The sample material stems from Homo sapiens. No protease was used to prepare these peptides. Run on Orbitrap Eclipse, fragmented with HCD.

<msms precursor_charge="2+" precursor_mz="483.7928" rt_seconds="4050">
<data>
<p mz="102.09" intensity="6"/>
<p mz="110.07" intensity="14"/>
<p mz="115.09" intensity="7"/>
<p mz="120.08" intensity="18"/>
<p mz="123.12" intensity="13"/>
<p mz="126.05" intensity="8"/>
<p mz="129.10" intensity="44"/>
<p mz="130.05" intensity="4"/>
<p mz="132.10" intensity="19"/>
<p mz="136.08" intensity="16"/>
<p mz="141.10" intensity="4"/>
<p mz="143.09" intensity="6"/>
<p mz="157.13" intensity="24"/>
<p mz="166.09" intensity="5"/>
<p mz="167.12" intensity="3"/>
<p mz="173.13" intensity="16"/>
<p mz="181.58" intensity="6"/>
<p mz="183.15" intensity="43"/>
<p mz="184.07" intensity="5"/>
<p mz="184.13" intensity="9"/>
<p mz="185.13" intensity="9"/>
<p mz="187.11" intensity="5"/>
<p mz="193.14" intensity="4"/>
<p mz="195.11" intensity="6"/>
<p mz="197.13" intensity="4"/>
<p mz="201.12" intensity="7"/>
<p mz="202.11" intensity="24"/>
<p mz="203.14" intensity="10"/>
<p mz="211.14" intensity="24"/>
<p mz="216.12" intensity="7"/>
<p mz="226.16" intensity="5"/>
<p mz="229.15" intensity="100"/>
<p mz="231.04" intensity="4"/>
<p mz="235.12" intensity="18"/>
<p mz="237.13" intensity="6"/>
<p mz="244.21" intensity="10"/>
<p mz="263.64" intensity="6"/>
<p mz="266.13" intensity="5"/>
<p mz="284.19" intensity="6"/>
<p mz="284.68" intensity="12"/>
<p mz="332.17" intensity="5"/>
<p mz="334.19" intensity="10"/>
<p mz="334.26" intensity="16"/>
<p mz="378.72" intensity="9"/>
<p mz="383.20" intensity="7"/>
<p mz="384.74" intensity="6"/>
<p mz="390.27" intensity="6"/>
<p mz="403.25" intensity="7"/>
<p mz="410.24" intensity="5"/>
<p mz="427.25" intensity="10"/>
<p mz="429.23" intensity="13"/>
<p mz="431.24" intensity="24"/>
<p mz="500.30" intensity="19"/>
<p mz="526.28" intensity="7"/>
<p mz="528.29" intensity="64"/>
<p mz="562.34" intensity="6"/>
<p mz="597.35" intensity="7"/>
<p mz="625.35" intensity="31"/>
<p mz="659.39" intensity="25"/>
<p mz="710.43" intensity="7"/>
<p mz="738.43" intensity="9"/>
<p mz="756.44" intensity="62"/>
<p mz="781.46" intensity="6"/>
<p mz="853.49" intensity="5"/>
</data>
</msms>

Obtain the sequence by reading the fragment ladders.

The uncharged mass of the precursor at m/z 483.7928 (2+) is 965.571 Da.

y ladder, starting at 19.018 for water plus a proton, read from the C-terminus:
y1 132.10: +113.08 = L/I
y2 229.15: +97.05 = P
y 562.34: +333.19 = residues not identified by this step
y 659.39: +97.05 = P
y 756.44: +97.05 = P
y 853.49: +97.05 = P
Interval from the last y ion to the full peptide (MH+): 113.09 = L/I

Reading the b ions from the N-terminus, with a proton (1.007) as the start:
b2 211.14: +210.13 = tentatively L/I + P, order unknown
b 738.43: +527.29 = residues not identified by this step
Going from the last b ion to the whole peptide (MH+ minus water): 210.14 = tentatively L/I + P, order unknown

From these steps alone: LPPP<gap 333.19>PL. Mass does not tell L from I, so L stands for either.

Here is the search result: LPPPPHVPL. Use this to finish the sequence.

The gap of 333.19 is PHV, calculated 333.180.
Total: 965.570 Da calculated, 965.571 Da from the precursor.

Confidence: very high
Ion assignments: imm H 110.07, y1 132.10, a2 183.15, b2 211.14, y2 229.15, PPH internal 332.17, PHV internal 334.19, y7++ 378.72, y8++ 427.25, PPPH internal 429.23, PPHV internal 431.24, PPPPH internal 526.28, PPPHV internal 528.29, y5 562.34, PPPPHV internal 625.35, y6 659.39, a7 710.43, b7 738.43, y7 756.44, y8 853.49